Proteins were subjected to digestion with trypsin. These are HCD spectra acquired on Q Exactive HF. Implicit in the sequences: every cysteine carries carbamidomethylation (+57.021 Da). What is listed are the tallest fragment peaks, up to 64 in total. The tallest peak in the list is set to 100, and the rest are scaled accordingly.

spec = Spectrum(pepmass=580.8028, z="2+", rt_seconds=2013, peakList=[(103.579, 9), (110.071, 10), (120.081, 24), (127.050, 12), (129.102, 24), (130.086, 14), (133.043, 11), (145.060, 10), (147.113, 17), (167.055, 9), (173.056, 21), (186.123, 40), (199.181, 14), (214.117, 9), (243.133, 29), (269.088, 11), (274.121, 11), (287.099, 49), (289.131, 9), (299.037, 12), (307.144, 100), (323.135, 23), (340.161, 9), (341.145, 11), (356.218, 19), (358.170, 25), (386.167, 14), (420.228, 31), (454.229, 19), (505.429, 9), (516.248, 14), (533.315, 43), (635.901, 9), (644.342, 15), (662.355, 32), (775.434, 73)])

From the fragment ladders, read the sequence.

The 2+ precursor at m/z 580.8028 corresponds to a neutral mass of 1159.591 Da.

Stepping through the y ions from the C-terminus, beginning from water plus a proton (19.018):
y1 147.113: +128.095 = K
y2 307.144: +160.031 = C(+57.02)
y3 420.228: +113.084 = L/I
y4 533.315: +113.087 = L/I
y5 662.355: +129.040 = E
y6 775.434: +113.079 = L/I
From the end of the y ladder to the whole peptide (MH+): 385.16 = a gap (residues unknown)

In the b series, reading runs from the N-terminus and begins at a proton (1.007):
b2 173.056: +172.049 = maybe D + G; order not shown
b3 287.099: +114.043 = N
b4 386.167: +99.068 = V

Partial sequence: {172.049}NVLELLCK. I and L are not distinguished.

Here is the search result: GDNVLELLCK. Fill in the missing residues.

172.049 = GD (calculated 172.048)
The whole peptide comes to 1159.591 Da, against 1159.591 measured.

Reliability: confident, 99%
Identified fragments: [(129.102, "y1-H2O"), (130.086, "y1-NH3"), (133.043, "imm. C(cam)"), (145.060, "a2"), (147.113, "y1"), (173.056, "b2"), (186.123, "internal NV-CO"), (214.117, "internal NV"), (243.133, "internal LE"), (269.088, "b3-H2O"), (274.121, "internal LC"), (287.099, "b3"), (289.131, "y2-H2O"), (307.144, "y2"), (356.218, "internal LEL"), (358.170, "a4"), (386.167, "b4"), (420.228, "y3"), (516.248, "internal ELLC"), (533.315, "y4"), (644.342, "y5-H2O"), (662.355, "y5"), (775.434, "y6")]